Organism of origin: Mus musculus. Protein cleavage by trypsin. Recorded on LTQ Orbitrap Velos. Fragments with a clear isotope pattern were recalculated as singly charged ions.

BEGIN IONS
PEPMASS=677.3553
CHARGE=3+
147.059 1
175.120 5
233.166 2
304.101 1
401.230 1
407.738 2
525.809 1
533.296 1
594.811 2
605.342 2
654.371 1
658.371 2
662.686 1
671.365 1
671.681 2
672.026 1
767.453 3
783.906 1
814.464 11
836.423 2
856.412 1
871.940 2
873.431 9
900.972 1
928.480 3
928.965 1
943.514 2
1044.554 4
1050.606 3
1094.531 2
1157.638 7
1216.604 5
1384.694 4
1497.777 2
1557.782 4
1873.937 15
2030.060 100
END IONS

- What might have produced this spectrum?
  (+229.16)-AGDREDITEPAIC(+71.04)ALR
Estimated confidence: 0.99

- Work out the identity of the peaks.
  175.120: y1; 407.738: y7^2; 671.681: prec-NH3^3; 814.464: y7; 836.423: b13^2; 856.412: b6-NH3; 871.940: b14^2; 873.431: b6; 928.480: b15^2; 943.514: y8; 1044.554: y9; 1157.638: y10; 1216.604: b9; 1384.694: b11; 1497.777: b12; 2030.060: prec

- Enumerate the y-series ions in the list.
  y1, y7, y8, y9 and y10.